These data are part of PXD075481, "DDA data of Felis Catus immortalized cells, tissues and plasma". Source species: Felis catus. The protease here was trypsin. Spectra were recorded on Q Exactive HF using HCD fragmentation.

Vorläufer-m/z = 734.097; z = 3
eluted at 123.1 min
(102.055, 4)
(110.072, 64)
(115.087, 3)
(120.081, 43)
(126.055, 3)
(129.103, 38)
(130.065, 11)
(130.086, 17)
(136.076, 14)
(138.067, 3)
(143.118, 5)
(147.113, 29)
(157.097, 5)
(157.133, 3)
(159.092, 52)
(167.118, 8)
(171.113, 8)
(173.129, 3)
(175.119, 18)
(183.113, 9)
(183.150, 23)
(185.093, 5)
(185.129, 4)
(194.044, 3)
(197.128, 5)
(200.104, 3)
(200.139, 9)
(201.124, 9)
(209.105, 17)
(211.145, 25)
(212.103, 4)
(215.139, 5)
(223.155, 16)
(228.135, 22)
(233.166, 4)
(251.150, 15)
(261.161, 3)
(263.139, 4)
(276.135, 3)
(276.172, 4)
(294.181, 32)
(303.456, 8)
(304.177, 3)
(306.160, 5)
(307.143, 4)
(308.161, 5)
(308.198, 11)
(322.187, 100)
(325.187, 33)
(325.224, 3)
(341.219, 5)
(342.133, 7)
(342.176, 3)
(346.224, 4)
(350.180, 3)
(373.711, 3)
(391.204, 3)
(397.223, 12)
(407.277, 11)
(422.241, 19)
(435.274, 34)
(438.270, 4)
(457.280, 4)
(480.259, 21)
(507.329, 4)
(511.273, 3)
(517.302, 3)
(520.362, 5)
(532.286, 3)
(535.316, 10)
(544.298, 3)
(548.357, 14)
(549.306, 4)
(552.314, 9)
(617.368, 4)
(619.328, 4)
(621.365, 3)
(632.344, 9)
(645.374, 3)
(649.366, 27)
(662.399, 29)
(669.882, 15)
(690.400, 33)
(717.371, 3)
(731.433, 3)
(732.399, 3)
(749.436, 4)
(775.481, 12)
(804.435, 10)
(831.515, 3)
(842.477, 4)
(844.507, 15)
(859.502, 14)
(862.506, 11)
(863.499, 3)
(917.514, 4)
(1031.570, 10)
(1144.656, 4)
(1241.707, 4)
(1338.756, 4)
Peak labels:
mz,ion
147.113,y1 +K
294.181,y2 +F
480.259,y3 +W
690.400,y5 +PL
804.435,y6 +N
917.514,y7 +L
1031.570,y8 +N
1144.656,y9 +L
1241.707,y10 +P
621.365,y10^2
1338.756,y11 +P
669.882,y11^2
185.129,b2 +IA
322.187,b3 +H
435.274,b4 +I
548.357,b5 +L
662.399,b6 +N
775.481,b7 +L
862.506,b8 +S
129.103,y1-H2O
130.086,y1-NH3
276.172,y2-H2O
167.118,b2-H2O
304.177,b3-H2O
645.374,b6-NH3
844.507,b8-H2O
157.133,a2
407.277,a4
520.362,a5
157.097,int. SP-CO
173.129,int. LS-CO
183.113,int. LS-H2O
183.150,int. PL-CO
185.093,int. SP
200.139,int. LN-CO
201.124,int. LS
209.105,int. AH
211.145,int. PL
212.103,int. NP
223.155,int. HI-CO
228.135,int. LN
251.150,int. HI
308.198,int. PPL
325.187,int. PLN
341.219,int. ILN
342.176,int. NLN
397.223,int. PLW
422.241,int. PPLN
438.270,int. PLNL
552.314,int. PLNLN
649.366,int. PPLNLN
110.072,Imm-H
120.081,Imm-F
159.092,Imm-W
Match: IAHILNLSPPLNLNPLWFK
Estimated probability: 99%
Mods: none; Molecular formula: C107H166N26O24; Explained intensity: 80%; Bond coverage: 16 of 18; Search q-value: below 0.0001; Protein match: Hydroxysteroid dehydrogenase-like protein 2 (HSDL2, A0ABI7WWQ2); Protein positions: 147-165; Stretches of unproven order: I1-A2, P15-L16